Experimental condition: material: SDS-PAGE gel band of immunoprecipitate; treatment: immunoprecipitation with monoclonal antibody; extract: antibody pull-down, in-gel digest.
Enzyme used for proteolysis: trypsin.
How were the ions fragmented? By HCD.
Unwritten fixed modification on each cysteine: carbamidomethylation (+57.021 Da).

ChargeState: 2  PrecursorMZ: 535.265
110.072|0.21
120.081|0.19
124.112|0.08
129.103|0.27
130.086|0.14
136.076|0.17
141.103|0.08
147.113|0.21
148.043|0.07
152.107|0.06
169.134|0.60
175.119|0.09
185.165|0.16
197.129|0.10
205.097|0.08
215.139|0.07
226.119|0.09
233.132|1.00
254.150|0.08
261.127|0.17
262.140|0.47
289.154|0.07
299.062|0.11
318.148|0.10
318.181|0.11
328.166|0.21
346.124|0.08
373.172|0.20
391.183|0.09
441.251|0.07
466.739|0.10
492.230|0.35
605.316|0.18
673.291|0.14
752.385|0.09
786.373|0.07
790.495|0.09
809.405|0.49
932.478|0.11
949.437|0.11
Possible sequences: {"M(+15.99)IGFLTEDK": "near certain, 99%"}
Elemental formula: C47H76N10O16S | Theoretical neutral mass: 1068.5161 Da | Matched intensity: 62%
Annotation: 147.113 y1, 262.140 y2, 391.183 y3, 492.230 y4, 605.316 y5, 752.385 y6, 809.405 y7, 261.127 b2, 318.148 b3, 129.103 y1-H2O, 130.086 y1-NH3, 373.172 y3-H2O, 197.129 b2-CH4SO, 254.150 b3-CH4SO, 233.132 a2, 205.097 int GF, 215.139 int LT, 318.181 int IGF, 346.124 int TED, 120.081 imm. F